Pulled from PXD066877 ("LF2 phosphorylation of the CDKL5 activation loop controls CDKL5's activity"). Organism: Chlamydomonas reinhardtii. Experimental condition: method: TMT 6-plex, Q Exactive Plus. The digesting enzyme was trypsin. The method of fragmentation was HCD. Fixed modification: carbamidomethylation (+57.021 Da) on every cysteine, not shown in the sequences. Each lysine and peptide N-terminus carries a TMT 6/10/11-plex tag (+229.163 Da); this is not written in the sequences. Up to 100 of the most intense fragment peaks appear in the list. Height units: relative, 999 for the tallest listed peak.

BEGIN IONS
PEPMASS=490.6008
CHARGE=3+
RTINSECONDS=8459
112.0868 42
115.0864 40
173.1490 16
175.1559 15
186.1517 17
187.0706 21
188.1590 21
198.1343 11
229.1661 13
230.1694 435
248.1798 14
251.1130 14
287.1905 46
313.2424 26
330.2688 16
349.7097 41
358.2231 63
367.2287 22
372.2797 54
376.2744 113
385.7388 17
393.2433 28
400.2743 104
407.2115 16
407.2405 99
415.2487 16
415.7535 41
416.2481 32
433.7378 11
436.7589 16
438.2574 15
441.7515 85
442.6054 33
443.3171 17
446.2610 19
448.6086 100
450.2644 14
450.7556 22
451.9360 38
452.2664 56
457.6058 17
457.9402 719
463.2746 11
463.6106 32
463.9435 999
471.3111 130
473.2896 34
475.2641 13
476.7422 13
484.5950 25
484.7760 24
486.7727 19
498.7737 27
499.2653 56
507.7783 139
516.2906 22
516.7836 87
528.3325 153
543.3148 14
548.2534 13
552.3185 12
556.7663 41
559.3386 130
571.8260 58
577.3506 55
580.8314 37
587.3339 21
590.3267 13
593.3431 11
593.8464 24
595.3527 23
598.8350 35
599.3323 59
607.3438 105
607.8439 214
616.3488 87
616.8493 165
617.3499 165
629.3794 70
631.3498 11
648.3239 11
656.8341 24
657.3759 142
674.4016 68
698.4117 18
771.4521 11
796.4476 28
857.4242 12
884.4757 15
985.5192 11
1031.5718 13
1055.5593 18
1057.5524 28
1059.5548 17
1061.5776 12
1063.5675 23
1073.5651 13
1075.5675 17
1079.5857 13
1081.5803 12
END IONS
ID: GLAGERS(ph)NK [0.99]
Modifications: phosphorylation on S7
Precursor error: +0.1 ppm
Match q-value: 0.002
Observed mass: 1468.781 Da
Order not fixed by the main ion series: S7-N8
Labelled peaks: 112.0868 -> imm(R-NH3), 230.1694 -> whole tag, 287.1905 -> b1+, 358.2231 -> y4-H3PO4++, 372.2797 -> a2+, 376.2744 -> y1+, 400.2743 -> b2+, 407.2115 -> y4++, 407.2405 -> b6++, 441.7515 -> b7-H3PO4++, 443.3171 -> a3+, 457.9402 -> precursor-H3PO4+++, 471.3111 -> b3+, 473.2896 -> y2-NH3+, 484.5950 -> precursor-H2O+++, 486.7727 -> y7-H3PO4++, 498.7737 -> b8-H3PO4++, 528.3325 -> b4+, 543.3148 -> y8-H3PO4++, 559.3386 -> y3-H3PO4+, 629.3794 -> a5+, 657.3759 -> b5+, 796.4476 -> b6-NH3+